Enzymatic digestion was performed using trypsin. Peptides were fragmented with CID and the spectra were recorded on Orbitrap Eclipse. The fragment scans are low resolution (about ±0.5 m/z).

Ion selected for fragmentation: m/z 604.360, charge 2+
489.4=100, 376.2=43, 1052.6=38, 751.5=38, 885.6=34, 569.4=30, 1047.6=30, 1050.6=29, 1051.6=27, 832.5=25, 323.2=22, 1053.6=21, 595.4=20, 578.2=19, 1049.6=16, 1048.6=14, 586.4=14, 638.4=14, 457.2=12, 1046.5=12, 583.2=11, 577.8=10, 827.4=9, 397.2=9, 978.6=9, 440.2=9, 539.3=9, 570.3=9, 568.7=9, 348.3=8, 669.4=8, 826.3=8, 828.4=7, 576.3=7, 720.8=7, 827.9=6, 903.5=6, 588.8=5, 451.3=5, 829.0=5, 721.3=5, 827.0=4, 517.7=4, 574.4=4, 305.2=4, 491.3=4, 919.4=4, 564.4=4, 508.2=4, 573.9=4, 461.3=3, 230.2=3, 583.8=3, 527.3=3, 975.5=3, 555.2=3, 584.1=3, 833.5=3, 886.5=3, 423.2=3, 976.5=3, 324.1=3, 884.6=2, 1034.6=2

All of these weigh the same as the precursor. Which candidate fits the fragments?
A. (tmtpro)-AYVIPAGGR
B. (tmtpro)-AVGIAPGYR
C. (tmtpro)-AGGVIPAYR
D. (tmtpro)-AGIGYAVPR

The answer is A, (tmtpro)-AYVIPAGGR.

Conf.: 0.99
Fragment ions: 348.3 = a1, 376.2 = b1, 440.2 = y5-NH3, 457.2 = y5, 539.3 = b2, 570.3 = y6, 595.4 = p-H2O 2+, 638.4 = b3, 669.4 = y7, 751.5 = b4, 832.5 = y8, 833.5 = y8 13C, 919.4 = b6